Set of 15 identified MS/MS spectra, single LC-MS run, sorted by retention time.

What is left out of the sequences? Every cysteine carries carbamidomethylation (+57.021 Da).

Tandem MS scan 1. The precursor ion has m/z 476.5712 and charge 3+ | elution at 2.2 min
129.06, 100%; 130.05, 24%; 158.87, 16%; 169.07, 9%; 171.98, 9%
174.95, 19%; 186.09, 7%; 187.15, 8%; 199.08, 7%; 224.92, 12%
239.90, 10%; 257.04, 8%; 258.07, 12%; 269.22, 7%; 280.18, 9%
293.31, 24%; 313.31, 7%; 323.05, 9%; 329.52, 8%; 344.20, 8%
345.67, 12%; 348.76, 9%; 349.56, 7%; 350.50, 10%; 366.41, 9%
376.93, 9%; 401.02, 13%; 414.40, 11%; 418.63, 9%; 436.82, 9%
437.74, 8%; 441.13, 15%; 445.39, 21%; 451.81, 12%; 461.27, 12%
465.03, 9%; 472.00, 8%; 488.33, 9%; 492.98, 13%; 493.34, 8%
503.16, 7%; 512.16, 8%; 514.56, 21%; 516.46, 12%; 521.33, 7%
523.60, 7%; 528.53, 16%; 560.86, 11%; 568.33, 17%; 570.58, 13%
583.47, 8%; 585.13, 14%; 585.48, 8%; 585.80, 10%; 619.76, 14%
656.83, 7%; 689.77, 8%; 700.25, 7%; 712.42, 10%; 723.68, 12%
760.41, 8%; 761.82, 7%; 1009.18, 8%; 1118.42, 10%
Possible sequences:
1) ADAGKDGNNPAKNR (confidence 0.99)
Calculated mass: 1426.6913 Da; Bonds covered: 7 of 13; Stretches of unproven order: A1-D2, G4-K5, D6-N9, A11-K12
Peak labels:
  158.87 a2
  174.95 y1
  187.15 b2
  239.90 b3-H2O
  258.07 b3
  293.31 y5^2
  418.63 b13^3
  488.33 y4
  492.98 y9^2
  570.58 b12^2
  585.13 y5
  585.80 y11^2

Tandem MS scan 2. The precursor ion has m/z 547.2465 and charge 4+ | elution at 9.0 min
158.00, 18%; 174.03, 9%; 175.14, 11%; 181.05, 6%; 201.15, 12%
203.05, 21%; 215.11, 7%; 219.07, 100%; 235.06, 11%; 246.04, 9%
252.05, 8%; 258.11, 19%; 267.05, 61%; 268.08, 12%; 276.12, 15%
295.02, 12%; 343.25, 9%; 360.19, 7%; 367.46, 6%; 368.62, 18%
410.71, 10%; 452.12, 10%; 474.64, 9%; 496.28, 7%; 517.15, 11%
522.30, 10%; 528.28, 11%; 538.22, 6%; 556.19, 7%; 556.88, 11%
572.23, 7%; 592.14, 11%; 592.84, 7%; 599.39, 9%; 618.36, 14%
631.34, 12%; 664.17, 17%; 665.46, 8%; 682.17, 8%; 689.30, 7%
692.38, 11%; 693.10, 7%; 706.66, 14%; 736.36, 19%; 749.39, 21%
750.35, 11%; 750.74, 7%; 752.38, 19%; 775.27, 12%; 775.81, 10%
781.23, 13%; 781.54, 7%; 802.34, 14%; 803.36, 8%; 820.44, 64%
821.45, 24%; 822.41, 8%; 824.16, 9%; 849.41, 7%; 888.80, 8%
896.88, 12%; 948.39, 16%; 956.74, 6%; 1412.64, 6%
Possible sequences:
1) YMVENHGEDYKAMARDEK (confidence 0.99)
Calculated mass: 2184.9568 Da; Bonds covered: 11 of 17; Stretches of unproven order: Y1-M2, E4-N5, G7-D9, A14-R15, E17-K18
Peak labels:
  258.11 y2-H2O
  267.05 a2
  276.12 y2
  295.02 b2
  410.71 y7^2
  538.22 b9^2
  556.19 y9^2
  599.39 b15^3
  618.36 y5
  631.34 y16^3
  706.66 y12^2
  749.39 y6
  750.35 y6 13C
  775.27 y13^2
  802.34 y7-H2O
  820.44 y7
  821.45 y7 13C
  896.88 y15^2
  948.39 y8
  1412.64 y12

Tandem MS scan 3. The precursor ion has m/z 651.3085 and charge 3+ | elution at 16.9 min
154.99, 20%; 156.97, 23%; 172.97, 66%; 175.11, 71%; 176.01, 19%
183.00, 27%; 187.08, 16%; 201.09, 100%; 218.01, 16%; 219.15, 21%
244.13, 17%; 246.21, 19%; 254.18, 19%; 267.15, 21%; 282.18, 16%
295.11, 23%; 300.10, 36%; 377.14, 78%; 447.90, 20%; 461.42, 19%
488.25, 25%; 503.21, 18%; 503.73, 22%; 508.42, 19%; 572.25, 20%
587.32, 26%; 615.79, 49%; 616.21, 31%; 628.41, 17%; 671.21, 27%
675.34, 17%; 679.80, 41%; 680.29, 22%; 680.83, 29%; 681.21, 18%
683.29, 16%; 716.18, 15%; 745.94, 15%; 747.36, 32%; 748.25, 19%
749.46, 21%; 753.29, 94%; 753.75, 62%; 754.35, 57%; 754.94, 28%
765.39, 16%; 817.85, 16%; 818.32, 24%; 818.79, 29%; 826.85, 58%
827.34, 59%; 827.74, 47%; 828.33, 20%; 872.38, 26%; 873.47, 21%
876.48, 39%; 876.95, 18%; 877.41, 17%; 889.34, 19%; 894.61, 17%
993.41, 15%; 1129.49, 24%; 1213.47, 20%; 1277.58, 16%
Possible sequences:
1) EAVFFQSHSARAEDAMR (confidence 0.99)
Calculated mass: 1950.9006 Da; Bonds covered: 9 of 16; Stretches of unproven order: E1-A2, S9-D14, A15-M16
Peak labels:
  172.97 a2
  175.11 y1
  183.00 b2-H2O
  201.09 b2
  282.18 b3-H2O
  300.10 b3
  377.14 y3
  503.73 y9^2
  508.42 b9-H2O^2
  572.25 y10^2
  615.79 y11^2
  675.34 y6-NH3
  679.80 y12^2
  753.29 y13^2
  827.34 y14^2
  876.48 y15^2
  889.34 b16^2

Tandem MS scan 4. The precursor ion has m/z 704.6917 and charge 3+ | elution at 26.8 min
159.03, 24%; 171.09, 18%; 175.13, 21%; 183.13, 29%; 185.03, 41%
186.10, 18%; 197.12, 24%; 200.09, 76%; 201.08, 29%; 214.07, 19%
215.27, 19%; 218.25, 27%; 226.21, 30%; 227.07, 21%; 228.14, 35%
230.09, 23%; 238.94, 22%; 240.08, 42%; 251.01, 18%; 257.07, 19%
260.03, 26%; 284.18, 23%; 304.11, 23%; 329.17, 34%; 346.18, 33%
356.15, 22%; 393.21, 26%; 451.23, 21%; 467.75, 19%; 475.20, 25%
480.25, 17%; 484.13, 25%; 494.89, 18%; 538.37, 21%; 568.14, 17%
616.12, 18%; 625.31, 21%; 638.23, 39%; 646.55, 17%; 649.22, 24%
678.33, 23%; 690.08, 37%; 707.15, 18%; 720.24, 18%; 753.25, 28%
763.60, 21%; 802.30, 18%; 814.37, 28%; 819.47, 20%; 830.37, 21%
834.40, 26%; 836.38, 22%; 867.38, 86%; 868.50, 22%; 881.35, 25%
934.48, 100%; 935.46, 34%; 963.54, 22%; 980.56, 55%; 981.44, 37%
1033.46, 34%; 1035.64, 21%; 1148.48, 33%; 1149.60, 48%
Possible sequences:
1) NIQKGDYDVVINDYEKAK (confidence 0.99)
Calculated mass: 2111.0535 Da; Bonds covered: 12 of 17; Stretches of unproven order: N1-I2, G5-D8, A17-K18
Peak labels:
  200.09 a2 or y2-H2O
  218.25 y2
  228.14 b2
  329.17 b6^2 or y3-NH3
  346.18 y3
  356.15 b3
  467.75 b8^2
  475.20 y4
  484.13 b4
  638.23 y5
  753.25 y6
  802.30 b7-NH3
  819.47 b7 or b14^2
  867.38 y7
  868.50 y7 13C
  934.48 b8
  935.46 b8 13C
  963.54 y8-NH3
  980.56 y8
  981.44 y8 13C
  1033.46 b9

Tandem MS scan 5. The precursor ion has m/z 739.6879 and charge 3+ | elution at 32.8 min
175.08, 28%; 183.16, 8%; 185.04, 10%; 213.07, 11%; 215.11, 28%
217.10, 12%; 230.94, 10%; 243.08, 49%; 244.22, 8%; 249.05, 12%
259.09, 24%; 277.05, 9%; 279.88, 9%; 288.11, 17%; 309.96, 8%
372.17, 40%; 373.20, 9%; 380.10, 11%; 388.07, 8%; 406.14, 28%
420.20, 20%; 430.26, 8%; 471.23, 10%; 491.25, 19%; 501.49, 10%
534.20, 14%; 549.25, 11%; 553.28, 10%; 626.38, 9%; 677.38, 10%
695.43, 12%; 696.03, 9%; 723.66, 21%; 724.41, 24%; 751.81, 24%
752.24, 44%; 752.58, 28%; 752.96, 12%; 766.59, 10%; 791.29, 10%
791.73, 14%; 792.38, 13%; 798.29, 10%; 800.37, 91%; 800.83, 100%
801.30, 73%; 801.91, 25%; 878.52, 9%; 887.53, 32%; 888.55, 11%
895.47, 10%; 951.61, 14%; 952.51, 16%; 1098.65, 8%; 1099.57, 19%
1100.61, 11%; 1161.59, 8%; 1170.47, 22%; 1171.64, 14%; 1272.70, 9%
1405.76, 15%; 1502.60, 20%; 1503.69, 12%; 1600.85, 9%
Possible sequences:
1) IEEFVPPDENCPLKEASSR (confidence 0.99)
Calculated mass: 2216.0419 Da; Bonds covered: 11 of 18; Stretches of unproven order: I1-E2, F4-V5, P7-E9, P12-L13, A16-S18
Peak labels:
  175.08 y1
  215.11 a2
  243.08 b2
  309.96 b5^2
  372.17 b3
  373.20 b3 13C
  388.07 y10^3
  420.20 y4
  491.25 a4
  534.20 y14^3
  549.25 y5
  677.38 y6
  752.24 y13^2
  800.83 y14^2
  887.53 y8
  888.55 y8 13C
  1161.59 y10
  1170.47 b10
  1171.64 b10 13C
  1502.60 y13
  1503.69 y13 13C

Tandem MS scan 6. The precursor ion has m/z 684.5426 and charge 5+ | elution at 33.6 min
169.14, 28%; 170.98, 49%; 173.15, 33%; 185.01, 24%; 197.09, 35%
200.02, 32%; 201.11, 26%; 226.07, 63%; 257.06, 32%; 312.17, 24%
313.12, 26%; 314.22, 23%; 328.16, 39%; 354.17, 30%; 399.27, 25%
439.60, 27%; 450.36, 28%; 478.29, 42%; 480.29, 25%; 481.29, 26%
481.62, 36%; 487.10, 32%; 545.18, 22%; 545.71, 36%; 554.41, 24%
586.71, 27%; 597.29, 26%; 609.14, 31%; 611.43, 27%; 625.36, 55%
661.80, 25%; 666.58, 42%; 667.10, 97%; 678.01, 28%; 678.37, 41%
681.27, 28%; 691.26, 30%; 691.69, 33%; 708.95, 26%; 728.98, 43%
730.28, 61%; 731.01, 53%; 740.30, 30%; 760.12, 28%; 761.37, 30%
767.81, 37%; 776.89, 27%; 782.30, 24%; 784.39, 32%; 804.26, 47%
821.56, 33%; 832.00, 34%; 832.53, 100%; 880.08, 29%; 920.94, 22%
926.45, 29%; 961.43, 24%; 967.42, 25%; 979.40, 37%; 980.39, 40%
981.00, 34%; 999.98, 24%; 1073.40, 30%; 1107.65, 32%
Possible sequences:
1) LGGLHFPKEQPQQTVIADHSLSASHMETTMK (confidence 0.99)
Calculated mass: 3417.6809 Da; Bonds covered: 13 of 30; Stretches of unproven order: L1-G2, G3-H5, P7-E9, P11-Q12, T14-V15, I16-H19, L21-H25, T28-K31
Peak labels:
  170.98 b2
  200.02 a3
  313.12 b6^2 or a4
  478.29 b5
  480.29 y4
  554.41 b10^2 or b15^3
  597.29 a6
  609.14 y5
  625.36 b6
  661.80 y12^2
  667.10 b12^2
  681.27 p-H2O^5
  728.98 b20^3
  731.01 b13^2
  740.30 y6
  880.08 y16^2
  961.43 b9-H2O
  979.40 b9
  980.39 b18^2 or y18^2
  1107.65 b10

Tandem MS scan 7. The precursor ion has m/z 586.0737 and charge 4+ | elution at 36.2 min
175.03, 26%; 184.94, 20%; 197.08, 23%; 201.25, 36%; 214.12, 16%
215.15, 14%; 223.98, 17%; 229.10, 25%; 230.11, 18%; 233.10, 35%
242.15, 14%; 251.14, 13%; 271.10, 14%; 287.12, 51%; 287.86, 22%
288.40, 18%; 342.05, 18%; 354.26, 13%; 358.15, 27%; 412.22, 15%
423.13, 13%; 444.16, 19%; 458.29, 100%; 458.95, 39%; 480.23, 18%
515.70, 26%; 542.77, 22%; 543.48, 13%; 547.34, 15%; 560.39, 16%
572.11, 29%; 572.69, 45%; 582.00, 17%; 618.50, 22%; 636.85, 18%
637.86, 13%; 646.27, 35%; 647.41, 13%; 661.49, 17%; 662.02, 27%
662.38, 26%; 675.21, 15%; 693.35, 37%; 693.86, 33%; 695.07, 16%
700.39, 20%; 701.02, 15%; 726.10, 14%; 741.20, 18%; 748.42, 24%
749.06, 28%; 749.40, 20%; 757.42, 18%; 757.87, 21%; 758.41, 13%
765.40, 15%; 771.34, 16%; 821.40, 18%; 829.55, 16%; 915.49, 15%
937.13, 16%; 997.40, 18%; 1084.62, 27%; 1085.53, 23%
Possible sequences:
1) KLVEETKQLELDLNDERLR (confidence 0.99)
Calculated mass: 2340.2649 Da; Bonds covered: 11 of 18; Stretches of unproven order: K1-L2, V3-T6, L11-D12, L13-D15
Peak labels:
  175.03 y1
  214.12 a2
  242.15 b2
  287.12 y4^2
  288.40 y2
  444.16 y3
  458.29 y7^2
  572.69 y9^2
  636.85 y10^2
  693.35 y11^2
  700.39 b6
  757.87 y12^2
  821.40 y13^2
  915.49 y7

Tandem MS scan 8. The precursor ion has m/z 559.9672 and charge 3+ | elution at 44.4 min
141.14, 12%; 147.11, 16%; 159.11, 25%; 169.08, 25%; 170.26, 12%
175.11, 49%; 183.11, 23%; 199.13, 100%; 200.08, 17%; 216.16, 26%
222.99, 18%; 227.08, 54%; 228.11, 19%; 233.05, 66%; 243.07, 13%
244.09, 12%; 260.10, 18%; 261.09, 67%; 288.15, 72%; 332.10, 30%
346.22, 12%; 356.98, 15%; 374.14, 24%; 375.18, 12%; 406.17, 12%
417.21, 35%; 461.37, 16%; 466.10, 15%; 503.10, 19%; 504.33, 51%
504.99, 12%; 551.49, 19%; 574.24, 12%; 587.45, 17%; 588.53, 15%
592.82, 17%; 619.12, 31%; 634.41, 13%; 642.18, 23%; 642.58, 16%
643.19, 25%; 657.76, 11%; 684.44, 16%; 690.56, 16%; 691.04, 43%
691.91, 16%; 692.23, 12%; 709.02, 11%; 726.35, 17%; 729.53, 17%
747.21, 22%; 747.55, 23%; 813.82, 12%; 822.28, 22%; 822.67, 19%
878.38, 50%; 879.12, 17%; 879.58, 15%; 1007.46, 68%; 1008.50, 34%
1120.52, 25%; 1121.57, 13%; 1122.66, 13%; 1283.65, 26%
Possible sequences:
1) ILAPYLEMKDSEIR (confidence 0.99)
Calculated mass: 1676.8807 Da; Bonds covered: 11 of 13; Stretches of unproven order: D10-S11
Peak labels:
  175.11 y1
  199.13 a2
  227.08 b2
  288.15 y2
  374.14 y6^2 or y9^3
  417.21 y3
  466.10 b8^2
  504.33 y4 or y8^2
  619.12 y5
  642.18 y10^2
  691.04 y11^2
  726.35 y12^2
  878.38 y7
  1007.46 y8
  1008.50 y8 13C
  1120.52 y9
  1121.57 y9 13C
  1283.65 y10

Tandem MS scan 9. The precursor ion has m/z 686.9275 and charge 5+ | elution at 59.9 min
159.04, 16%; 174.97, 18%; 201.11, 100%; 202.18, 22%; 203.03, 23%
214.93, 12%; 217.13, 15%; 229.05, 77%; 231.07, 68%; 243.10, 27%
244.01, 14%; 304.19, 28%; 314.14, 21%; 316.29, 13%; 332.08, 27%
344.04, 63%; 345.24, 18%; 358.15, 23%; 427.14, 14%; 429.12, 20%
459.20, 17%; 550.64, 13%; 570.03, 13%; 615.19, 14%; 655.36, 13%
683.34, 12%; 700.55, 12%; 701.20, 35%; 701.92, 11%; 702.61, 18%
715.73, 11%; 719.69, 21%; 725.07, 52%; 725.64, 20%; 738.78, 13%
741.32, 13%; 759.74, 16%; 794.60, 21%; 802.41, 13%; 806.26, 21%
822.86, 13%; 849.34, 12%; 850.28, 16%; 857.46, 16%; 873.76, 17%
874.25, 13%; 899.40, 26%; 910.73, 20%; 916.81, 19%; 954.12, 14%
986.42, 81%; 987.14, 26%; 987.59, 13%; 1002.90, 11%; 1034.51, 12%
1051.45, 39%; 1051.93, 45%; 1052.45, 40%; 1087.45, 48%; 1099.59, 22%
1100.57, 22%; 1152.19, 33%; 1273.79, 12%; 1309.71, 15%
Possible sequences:
1) (ac)-ADDIDIEAMLEAPYKKDENKLSSANGHEER (confidence 0.95)
Calculated mass: 3429.5994 Da; Bonds covered: 14 of 29; Stretches of unproven order: A1-D2, I4-A8, M9-E11, Y14-K15, K16-K20, S23-A24, G26-H27, E29-R30
Peak labels:
  201.11 a2
  217.13 y3^2
  229.05 b2
  304.19 y2
  314.14 y5^2
  344.04 b3
  683.34 p-H2O^5
  725.07 y19^3
  741.32 y6
  857.46 y15^2
  899.40 y8
  986.42 y9
  1002.90 y17^2
  1051.93 y18^2
  1087.45 y19^2
  1099.59 y10
  1273.79 y22^2

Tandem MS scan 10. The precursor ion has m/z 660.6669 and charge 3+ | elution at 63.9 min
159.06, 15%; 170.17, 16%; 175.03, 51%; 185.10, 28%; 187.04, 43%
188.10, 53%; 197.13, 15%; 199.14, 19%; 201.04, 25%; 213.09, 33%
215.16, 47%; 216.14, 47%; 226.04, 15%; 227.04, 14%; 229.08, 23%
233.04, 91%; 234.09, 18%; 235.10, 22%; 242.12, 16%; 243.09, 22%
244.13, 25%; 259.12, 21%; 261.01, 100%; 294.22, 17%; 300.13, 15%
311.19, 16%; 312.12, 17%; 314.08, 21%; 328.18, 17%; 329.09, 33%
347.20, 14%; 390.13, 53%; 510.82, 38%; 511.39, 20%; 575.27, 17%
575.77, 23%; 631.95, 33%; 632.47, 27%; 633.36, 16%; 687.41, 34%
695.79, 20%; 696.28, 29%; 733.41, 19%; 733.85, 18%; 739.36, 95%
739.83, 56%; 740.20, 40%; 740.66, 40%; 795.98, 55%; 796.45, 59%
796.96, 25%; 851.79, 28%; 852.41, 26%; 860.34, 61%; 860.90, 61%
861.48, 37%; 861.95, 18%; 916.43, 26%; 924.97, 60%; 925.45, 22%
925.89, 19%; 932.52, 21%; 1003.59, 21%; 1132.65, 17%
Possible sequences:
1) MEEISQLEAAESIAFRR (confidence 0.99)
Calculated mass: 1978.9782 Da; Bonds covered: 9 of 16; Stretches of unproven order: A9-R16
Peak labels:
  175.03 y1
  233.04 a2
  243.09 b2-H2O
  261.01 b2
  314.08 y2-NH3
  390.13 b3
  510.82 y9^2
  575.77 y10^2
  631.95 y11^2
  696.28 y12^2
  739.36 y13^2
  795.98 y14^2
  860.90 y15^2
  924.97 y16^2

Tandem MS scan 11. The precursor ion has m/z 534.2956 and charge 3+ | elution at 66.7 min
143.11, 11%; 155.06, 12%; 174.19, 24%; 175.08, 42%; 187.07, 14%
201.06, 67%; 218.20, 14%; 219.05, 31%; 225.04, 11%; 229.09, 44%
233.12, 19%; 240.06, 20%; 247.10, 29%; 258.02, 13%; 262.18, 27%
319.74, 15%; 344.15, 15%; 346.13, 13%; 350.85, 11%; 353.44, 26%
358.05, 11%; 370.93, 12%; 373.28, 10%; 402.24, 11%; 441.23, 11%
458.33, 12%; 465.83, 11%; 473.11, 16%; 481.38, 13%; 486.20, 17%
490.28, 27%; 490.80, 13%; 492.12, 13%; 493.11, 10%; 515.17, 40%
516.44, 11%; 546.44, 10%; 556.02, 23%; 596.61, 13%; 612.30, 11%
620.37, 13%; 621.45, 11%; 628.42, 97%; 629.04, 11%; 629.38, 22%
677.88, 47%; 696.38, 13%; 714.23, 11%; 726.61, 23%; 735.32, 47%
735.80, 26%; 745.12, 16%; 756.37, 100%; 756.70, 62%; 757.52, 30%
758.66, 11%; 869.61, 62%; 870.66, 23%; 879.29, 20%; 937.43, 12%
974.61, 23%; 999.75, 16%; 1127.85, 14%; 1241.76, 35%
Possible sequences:
1) MDLDEQLKILNLR (confidence 0.99)
Calculated mass: 1599.8654 Da; Bonds covered: 9 of 12; Stretches of unproven order: D4-Q6, N11-L12
Peak labels:
  175.08 y1
  219.05 a2
  229.09 b2-H2O
  247.10 b2
  402.24 y3
  515.17 y4
  628.42 y5
  677.88 y11^2
  714.23 b12^2 or b6-H2O
  726.61 y12-H2O^2
  735.32 y12^2
  756.37 y6
  869.61 y7
  870.66 y7 13C
  1241.76 y10

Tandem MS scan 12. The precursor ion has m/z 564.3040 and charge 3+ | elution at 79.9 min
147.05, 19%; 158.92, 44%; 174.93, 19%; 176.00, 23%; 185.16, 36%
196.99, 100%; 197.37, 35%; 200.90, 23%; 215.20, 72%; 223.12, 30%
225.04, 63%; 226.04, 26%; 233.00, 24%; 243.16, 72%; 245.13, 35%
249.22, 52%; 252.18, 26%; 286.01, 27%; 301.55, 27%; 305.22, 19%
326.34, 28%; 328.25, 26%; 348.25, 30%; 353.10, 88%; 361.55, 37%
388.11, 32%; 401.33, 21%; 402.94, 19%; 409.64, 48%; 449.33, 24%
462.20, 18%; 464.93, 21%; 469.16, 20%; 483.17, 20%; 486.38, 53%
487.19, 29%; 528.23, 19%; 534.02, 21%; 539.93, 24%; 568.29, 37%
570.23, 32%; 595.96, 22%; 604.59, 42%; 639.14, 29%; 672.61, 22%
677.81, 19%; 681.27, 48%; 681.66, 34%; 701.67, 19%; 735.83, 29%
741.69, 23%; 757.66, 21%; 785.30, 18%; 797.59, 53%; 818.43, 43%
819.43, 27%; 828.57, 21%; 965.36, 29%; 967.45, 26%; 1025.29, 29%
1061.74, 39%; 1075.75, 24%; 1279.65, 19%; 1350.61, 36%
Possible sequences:
1) ELQLEIFHLVMYR (confidence 0.99)
Calculated mass: 1689.8912 Da; Bonds covered: 9 of 12; Stretches of unproven order: E1-L2, Q3-L4, Y12-R13
Peak labels:
  215.20 a2
  243.16 b2
  409.64 y6^2
  469.16 y3
  483.17 y7^2
  539.93 y8^2
  568.29 y4
  604.59 y9^2
  677.81 b11^2
  681.27 y5
  818.43 y6
  819.43 y6 13C
  965.36 y7

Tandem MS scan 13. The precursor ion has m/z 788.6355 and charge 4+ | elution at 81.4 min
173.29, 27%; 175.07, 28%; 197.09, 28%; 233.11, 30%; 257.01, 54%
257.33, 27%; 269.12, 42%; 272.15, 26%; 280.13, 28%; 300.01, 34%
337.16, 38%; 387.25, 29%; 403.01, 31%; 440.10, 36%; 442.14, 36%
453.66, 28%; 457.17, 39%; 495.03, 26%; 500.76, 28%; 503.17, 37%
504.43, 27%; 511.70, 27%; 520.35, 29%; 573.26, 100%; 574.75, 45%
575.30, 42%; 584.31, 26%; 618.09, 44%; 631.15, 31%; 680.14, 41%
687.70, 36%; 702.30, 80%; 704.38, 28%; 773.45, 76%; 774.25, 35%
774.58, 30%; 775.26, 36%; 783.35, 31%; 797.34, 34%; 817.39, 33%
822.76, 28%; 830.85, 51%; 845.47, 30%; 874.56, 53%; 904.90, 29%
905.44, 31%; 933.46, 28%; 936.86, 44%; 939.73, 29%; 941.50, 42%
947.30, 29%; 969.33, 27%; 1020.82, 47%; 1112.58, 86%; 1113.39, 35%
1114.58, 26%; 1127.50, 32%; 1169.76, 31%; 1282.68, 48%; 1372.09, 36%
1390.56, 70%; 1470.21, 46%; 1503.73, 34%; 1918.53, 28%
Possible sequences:
1) QRDSEMGQQSLLFQIDYPEIAEGIMPR (confidence 0.90)
Calculated mass: 3150.5114 Da; Bonds covered: 9 of 26; Stretches of unproven order: Q1-Q14, D16-Y17, P18-I20, G23-I24
Peak labels:
  175.07 y1
  257.01 a2
  272.15 y2
  387.25 y7^2
  403.01 y3
  573.26 y5
  702.30 y6
  773.45 y7
  774.25 y7 13C
  1020.82 b17^2
  1112.58 y10
  1113.39 y10 13C
  1390.56 y12
  1503.73 y13

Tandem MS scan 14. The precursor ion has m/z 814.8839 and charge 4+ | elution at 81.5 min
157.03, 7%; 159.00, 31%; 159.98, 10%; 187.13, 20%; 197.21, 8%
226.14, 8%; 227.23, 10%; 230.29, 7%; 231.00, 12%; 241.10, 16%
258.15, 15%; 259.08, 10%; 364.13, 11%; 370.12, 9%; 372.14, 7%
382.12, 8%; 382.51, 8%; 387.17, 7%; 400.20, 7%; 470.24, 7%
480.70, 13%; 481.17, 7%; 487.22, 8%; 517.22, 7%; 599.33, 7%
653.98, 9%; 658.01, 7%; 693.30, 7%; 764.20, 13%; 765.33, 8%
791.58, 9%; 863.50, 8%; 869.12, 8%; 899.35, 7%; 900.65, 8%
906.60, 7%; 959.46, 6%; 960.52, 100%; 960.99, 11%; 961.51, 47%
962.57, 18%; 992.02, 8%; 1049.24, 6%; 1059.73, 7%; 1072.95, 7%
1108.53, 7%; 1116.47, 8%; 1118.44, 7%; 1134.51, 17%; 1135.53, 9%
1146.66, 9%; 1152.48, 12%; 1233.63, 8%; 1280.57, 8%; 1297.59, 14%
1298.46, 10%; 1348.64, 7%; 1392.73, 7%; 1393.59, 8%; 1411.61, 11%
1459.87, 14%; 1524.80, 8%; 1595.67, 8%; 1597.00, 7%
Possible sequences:
1) EEMTDDRAWYLIAWENSSVPVAFSHFR (confidence 0.90)
Calculated mass: 3255.5084 Da; Bonds covered: 8 of 26; Stretches of unproven order: E1-W9, L11-N16, V21-S24, H25-R27
Peak labels:
  159.00 imm(W)
  230.29 y3^2
  241.10 b2-H2O
  372.14 b3-H2O
  480.70 y8^2
  863.50 y7
  960.52 y8
  1059.73 y9
  1116.47 b9-H2O
  1134.51 b9
  1135.53 b9 13C
  1146.66 y10
  1233.63 y11
  1280.57 b10-NH3
  1297.59 b10
  1298.46 b10 13C
  1392.73 b11-H2O
  1393.59 b11-NH3

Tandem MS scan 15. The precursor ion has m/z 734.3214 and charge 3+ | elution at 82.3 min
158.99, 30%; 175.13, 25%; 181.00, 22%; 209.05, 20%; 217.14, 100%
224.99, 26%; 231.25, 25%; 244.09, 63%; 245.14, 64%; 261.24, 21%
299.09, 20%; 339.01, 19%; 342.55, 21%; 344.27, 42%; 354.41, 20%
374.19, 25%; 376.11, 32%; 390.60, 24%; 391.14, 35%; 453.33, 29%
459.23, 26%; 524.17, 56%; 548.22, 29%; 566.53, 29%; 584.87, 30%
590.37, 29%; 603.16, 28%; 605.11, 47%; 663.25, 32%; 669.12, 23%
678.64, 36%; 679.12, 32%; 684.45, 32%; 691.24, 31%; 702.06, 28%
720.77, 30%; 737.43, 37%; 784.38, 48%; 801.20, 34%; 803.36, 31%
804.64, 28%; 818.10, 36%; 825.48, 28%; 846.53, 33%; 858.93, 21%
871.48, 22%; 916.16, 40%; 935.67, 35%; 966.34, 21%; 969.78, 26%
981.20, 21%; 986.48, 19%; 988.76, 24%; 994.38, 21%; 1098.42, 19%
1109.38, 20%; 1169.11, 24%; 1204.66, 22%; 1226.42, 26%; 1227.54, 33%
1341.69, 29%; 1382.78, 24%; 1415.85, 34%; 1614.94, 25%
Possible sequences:
1) DELDQFLDKMDDPDYWR (confidence 0.90)
Calculated mass: 2199.9419 Da; Bonds covered: 5 of 16; Stretches of unproven order: D1-E2, L3-Q5, F6-M10, D11-D14, Y15-W16
Peak labels:
  158.99 imm(W)
  175.13 y1
  217.14 a2
  245.14 b2
  524.17 y3
  801.20 y12^2
  966.34 y7

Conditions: The sample was obtained from Homo sapiens. Recorded for this sample: strain: U2OS; material: cell lysate immunoprecipitate; treatment: neocarzinostatin; time: 2 h; antibody: S2P-RNAPII; extract: immunoprecipitation, on-bead digestion. The digest was prepared with trypsin. Which instrument and fragmentation? Orbitrap Fusion Lumos and HCD. Fragment m/z values are accurate only to about 0.5.